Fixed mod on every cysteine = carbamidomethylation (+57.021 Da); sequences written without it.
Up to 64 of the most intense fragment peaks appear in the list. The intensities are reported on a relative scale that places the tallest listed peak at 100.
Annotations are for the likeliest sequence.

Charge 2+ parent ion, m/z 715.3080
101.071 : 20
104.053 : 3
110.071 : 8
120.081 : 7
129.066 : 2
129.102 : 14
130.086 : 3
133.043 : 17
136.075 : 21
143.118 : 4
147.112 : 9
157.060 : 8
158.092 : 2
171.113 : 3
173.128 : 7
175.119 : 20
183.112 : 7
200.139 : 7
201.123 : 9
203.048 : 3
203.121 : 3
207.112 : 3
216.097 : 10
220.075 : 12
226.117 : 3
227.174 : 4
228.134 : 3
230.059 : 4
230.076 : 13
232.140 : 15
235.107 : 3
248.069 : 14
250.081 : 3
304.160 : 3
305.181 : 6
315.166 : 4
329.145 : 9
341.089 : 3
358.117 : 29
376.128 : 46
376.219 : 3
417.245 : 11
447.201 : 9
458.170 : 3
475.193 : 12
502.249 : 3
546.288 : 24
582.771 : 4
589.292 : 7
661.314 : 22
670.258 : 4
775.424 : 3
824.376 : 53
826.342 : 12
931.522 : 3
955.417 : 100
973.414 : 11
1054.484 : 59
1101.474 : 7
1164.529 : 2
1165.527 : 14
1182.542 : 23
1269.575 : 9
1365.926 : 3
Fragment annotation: 101.07 immonium Q | 104.05 immonium M | 133.04 a(1) | 136.08 immonium Y | 158.09 y(1)-NH3 | 175.12 y(1) | 200.14 int. QV-CO | 216.10 int. SQ | 220.08 a(2) | 228.13 int. QV | 230.06 b(2)-H2O | 248.07 b(2) | 304.16 y(2) | 315.17 int. SQV | 358.12 b(3)-H2O | 376.13 b(3) | 417.25 y(3) | 447.20 a(4) | 458.17 b(4)-NH3 | 475.19 b(4) | 546.29 y(4) | 582.77 y(9)-H2O++ | 661.31 y(5) | 824.38 y(6) | 955.42 y(7) | 1054.48 y(8) | 1164.53 y(9)-H2O | 1165.53 y(9)-NH3 | 1182.54 y(9) | 1269.58 y(10)
Interpretation: CSQVMYDELER
Confidence in the match: 0.99
Formula: C58H92N16O22S2
Calculated mass: 1428.6014 Da
Backbone bonds with an ion: 10 of 10
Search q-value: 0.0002
Precursor neutral mass: 1428.601 Da
Residues whose order the peaks leave open: none

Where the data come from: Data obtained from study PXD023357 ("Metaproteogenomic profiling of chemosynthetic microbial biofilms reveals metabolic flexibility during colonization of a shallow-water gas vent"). Sample conditions: organism: microbial mat metagenome (Epsilon- and Gammaproteobacteria); material: filamentous microbial biofilm; setting: shallow-water marine gas vent, about 3 m depth; extract: total protein, Laemmli buffer and urea, in-gel trypsin digest; method: label-free nanoLC-MS/MS, C18, Q Exactive HF, data-dependent acquisition. The protein sample was treated with trypsin for digestion.